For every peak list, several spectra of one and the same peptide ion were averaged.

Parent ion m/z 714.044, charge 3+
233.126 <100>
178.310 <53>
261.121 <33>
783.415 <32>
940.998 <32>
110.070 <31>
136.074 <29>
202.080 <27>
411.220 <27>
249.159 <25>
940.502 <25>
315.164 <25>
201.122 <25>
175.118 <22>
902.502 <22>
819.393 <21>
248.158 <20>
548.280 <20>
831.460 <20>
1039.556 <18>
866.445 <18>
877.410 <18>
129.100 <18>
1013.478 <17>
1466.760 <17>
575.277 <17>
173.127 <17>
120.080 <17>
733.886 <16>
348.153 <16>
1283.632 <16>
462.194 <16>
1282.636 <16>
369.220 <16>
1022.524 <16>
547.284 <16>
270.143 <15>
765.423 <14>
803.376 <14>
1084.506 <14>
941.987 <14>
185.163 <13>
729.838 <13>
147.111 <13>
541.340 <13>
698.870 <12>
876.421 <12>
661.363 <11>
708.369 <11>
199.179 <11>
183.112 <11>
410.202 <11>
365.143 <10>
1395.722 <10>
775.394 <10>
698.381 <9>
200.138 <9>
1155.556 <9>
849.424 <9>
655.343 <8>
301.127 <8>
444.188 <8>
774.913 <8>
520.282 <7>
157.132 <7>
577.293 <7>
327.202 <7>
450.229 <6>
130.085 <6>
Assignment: PYSNIVALNEHAAVLHYTK
Probability correct: 99%
Calculated monoisotopic mass: 2139.1113 Da
Bond coverage: 15 of 18
Protein match: Xaa-Pro dipeptidase (pepQ, P21165)
Residues: 213-231
Species: Escherichia coli
Order not fixed by the main ion series: P1-Y2, N9-E10, A13-V14
Annotation:
* 110.070 = imm H
* 129.100 = y1-H2O
* 130.085 = y1-NH3
* 136.074 = imm Y
* 147.111 = y1
* 202.080 = internal SN
* 233.126 = a2
* 248.158 = y2
* 261.121 = b2
* 301.127 = internal HY
* 315.164 = internal SNI
* 327.202 = internal NIV
* 348.153 = b3
* 365.143 = internal YSN
* 411.220 = y3
* 444.188 = b4-H2O
* 462.194 = b4
* 520.282 = y9 2+
* 547.284 = a5
* 548.280 = y4
* 575.277 = b5
* 661.363 = y5
* 708.369 = parent-NH3 3+
* 733.886 = y13 2+
* 774.913 = y14-NH3 2+
* 783.415 = y14 2+
* 831.460 = y7
* 902.502 = y8
* 940.502 = y17 2+
* 940.998 = y17 2+ M+1
* 1022.524 = y9-NH3
* 1039.556 = y9
* 1084.506 = b10-NH3
* 1282.636 = y11
* 1283.632 = y11 M+1
* 1395.722 = y12
* 1466.760 = y13

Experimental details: Sample source (organism): Escherichia coli. Fragmentation = HCD.